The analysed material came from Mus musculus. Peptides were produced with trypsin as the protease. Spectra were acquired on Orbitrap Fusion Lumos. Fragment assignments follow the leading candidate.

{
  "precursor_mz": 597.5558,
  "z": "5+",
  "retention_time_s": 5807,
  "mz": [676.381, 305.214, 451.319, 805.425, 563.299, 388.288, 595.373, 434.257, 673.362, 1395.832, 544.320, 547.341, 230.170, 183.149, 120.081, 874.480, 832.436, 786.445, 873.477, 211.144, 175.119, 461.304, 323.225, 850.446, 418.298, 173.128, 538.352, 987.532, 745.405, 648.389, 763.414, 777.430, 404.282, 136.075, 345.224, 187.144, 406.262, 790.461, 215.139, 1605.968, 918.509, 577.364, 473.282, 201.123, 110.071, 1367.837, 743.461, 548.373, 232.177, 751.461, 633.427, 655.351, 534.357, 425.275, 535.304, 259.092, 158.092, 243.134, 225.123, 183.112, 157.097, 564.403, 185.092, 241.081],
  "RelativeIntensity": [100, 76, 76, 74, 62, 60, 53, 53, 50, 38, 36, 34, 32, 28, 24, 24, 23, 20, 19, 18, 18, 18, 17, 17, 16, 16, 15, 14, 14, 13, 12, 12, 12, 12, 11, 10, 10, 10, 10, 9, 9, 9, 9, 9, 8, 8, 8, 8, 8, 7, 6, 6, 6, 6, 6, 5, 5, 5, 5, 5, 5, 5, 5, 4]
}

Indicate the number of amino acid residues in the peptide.
Its length is 21 residues.

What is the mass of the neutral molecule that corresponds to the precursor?
2982.743 Da, found by subtracting 1.00728 from the m/z and multiplying the difference by 5.

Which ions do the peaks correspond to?
451.319 (y(1) +K(tmtpro)); 538.352 (y(2) +S); 595.373 (y(3) +G); 751.461 (y(5) +GV); 434.257 (b(1) +(tmtpro)-E); 563.299 (b(2) +E); 676.381 (b(3) +L); 763.414 (b(4) +S); 850.446 (b(5) +S); 1395.832 (b(7) +LK(tmtpro)); 1605.968 (b(9) +PI); 577.364 (y(3)-H2O); 786.445 (y(14)-NH3²⁺); 745.405 (b(4)-H2O); 832.436 (b(5)-H2O); 406.262 (a(1)); 535.304 (a(2)); 648.389 (a(3)); 1367.837 (a(7)); 157.097 (internal GV); 173.128 (internal LS-CO); 183.112 (internal LS-H2O); 183.149 (internal PI-CO); 185.092 (internal PS); 187.144 (internal LT-CO); 201.123 (internal LS); 211.144 (internal PI); 215.139 (internal LT); 225.123 (internal EL-H2O); 243.134 (internal EL); 425.275 (internal PILT); 633.427 (internal SLK(tmtpro)); 305.214 (tag ion)

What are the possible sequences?
1. (tmtpro)-EELSSLK(tmtpro)PILTPSTGAGVGSK(tmtpro)	high

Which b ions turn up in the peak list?
b1, b2, b3, b4, b5, b7 and b9.